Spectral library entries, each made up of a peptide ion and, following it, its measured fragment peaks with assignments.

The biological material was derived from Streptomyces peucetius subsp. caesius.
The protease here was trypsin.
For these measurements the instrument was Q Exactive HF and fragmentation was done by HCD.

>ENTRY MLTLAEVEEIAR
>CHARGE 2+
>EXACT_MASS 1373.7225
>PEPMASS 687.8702
     mass    Height       ion
-----------------------------
 101.0712       131
 102.0555       111 E immonium
 103.0545        73
 104.0532       179 M immonium
 110.0716        97
 112.0872       117 R-NH3 immonium
 115.0867        83
 120.0811       787
 129.1027       121
 130.0862        93
 136.0760       222
 141.1019       121
 143.1179        90
 157.1344        96
 159.0921       104
 169.0983        82
 169.1334       170
 171.1135       106
 172.1152       363
 175.1192       518        y1
 177.1027       116
 183.1486        80
 186.1240        88
 187.1440       359 internal LT-CO
 197.1289       242 internal LT-H2O
 201.0868       100 internal AE
 201.1236       111
 204.1347       134
 214.1547       148
 215.1396       379 internal LT
 217.1372       999        a2
 225.6661       133
 225.6888        92
 245.1321       354        b2
 246.1566        86        y2
 259.1397       100
 260.1984        88
 262.1183        92
 268.1646        74 internal TLA-H2O
 272.1723       233
 286.1768        91 internal TLA
 300.1565       153 internal AEV
 328.1685       308    b3-H2O
 346.1809       224        b3
 358.1620        98 internal EVE
 359.2397       120        y3
 385.1369        81
 385.2451        90
 429.2497        89
 444.2574       230
 446.2732       468
 470.3342       110
 488.2816       189        y4
 499.3285        90
 617.3295       193        y5
 671.3717       178
 716.4006       327        y6
 717.3932        80
 845.4405       521        y7
 916.4722       897        y8
1029.5632       369        y9
1066.5792        78
1130.6167       527       y10
1133.6365        79
//
Estimated probability: 0.99

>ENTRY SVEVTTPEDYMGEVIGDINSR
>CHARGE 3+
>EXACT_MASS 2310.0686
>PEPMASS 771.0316
     mass    Height       ion
-----------------------------
 159.0766        39 internal GE-CO
 159.1130       338        a2
 169.1341        42
 171.1130        34 internal IG
 175.1196       110        y1
 183.1133        59 internal VT-H2O
 183.1497        57
 185.0927        60
 185.1653        88 internal VI-CO
 187.0716        64 internal GE
 187.1079       243        b2
 197.1290        34
 199.1085        38 internal TP
 201.1232       108 internal VT
 211.1082        47 internal VE-H2O
 213.1600        46 internal VI
 226.1551        37
 227.1023        79 internal PE
 229.1178        72 internal VE
 231.1712        45
 244.1666        38
 245.1268        34    y2-NH3
 261.1262        31
 262.1526        37        y2
 270.1444        32
 286.1414        81 internal GEV
 294.1440        53  y5-NH3++
 298.1416        31    b3-H2O
 301.4908        38
 312.1563        57
 316.1511       300        b3
 318.1143        38 internal MGE
 342.1297       228 internal PED
 359.1665        49    y3-NH3
 376.1937        83        y3
 415.2188        64        b4
 443.1769        33 internal TPED
 477.1981        58
 482.2239        34
 489.2783       440        y4
 498.2567        41    b5-H2O
 500.2353        42
 505.1940       109 internal PEDY
 516.2714        43        b5
 560.2352        54
 581.2952        68
 599.3054        80    b6-H2O
 604.3065       159        y5
 617.3284        42
 636.2344        58 internal PEDYM
 644.3174        34
 661.3270       999        y6
 774.4111       636        y7
 794.3088        34
 822.3004       125
 873.4819       195        y8
 921.3635        64
 927.9678        32
 985.0168        33
1002.5208        56        y9
1041.5391        36   y10-H2O
1059.5428       277       y10
1190.5961        84       y11
1241.5822        38
//
Estimated probability: 0.99

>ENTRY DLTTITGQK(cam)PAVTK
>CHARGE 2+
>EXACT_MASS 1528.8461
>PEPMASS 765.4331
     mass    Height       ion
-----------------------------
 109.6146        50
 110.0717        61
 129.1024       266    y1-H2O
 130.0869       109    y1-NH3
 141.1027       158 internal PA-CO
 147.1130       165        y1
 169.0973       173 internal PA
 175.1194       105
 185.0925       309 internal TT-H2O
 186.1239       181
 187.1445       199 internal LT-CO
 201.1023        52
 201.1237       936        a2
 203.1031        94 internal TT
 204.1347       207
 215.1382       184 internal LT
 229.1185       810        b2
 240.1359        56
 248.1614       208        y2
 268.1678        66 internal PAV
 284.1611        86
 285.1544        84
 287.1361       106 internal TGQ
 298.1775       168 internal LTT-H2O
 301.5233        59
 305.1819       330
 312.1556       393    b3-H2O
 316.1873        60 internal LTT
 330.1662       285        b3
 347.2275        49        y3
 369.2173        61
 395.1931       597
 404.2525        56
 413.2038       947    b4-H2O
 417.2328        56 internal TTIT
 425.2136        60
 431.2138       132        b4
 480.2831        61
 493.7853       188      y9++
 497.3083        58    y5-H2O
 508.2795        91      b9++
 515.3198       630        y5
 526.2867       184    b5-H2O
 544.3019        53        b5
 550.3285       113     y10++
 572.3414       533
 581.3450        59
 600.8535        88     y11++
 637.3643        54
 645.3484        61        b6
 651.3751       116     y12++
 682.3937       140
 700.4354       254        y6
 739.4099       124
 811.4655        76    y7-NH3
 817.3735       102
 828.4908        78        y7
 885.5157       565        y8
 968.5510        56    y9-H2O
 986.5636       999        y9
1099.6504       250       y10
1146.5265        63
1200.6978       204       y11
1301.7440        73       y12
//
Estimated probability: 0.90

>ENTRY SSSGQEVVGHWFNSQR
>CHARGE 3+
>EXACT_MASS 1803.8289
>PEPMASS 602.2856
     mass    Height       ion
-----------------------------
 129.0663       156
 129.1028       119
 136.0762       211
 141.1022       109
 143.0821        87
 143.1182       163
 145.0611        82
 147.0766       199        a2
 147.1129        99
 155.0818        70
 157.0616        90    b2-H2O
 159.0917        97 W immonium
 169.0977       111
 171.1126       114
 175.0716       133        b2
 175.1193       462        y1
 181.1650        61
 185.9514        66
 186.0888       108
 187.1078       556
 188.0380        66
 200.1026       111
 201.1240       161
 211.1764        64
 215.1038       150
 224.9029       232
 229.1196       169
 244.0940       126    b3-H2O
 245.1246       119
 249.1606        93
 255.1459        79
 260.1977        82
 272.1727       216
 301.4999       125
 315.1296        90 internal GQE
 342.2057       118
 369.4065        73
 375.2352       999
 402.1591        86
 429.2346        75
 452.7206        64
 489.2768        94
 504.2551       140        y4
 517.3060        95
 586.3201        97
 651.3218       266        y5
 679.8437        74     y11++
 701.3557       317
 703.3711       116
 802.4406        88
 837.4058       303        y6
 903.4778       150
 932.5176       115
 990.5179       181
1031.4900       244        y8
1032.4794       141
1130.5504       181        y9
1131.5707        94
1229.6144       114       y10
1294.6542        88
//
Estimated probability: 0.99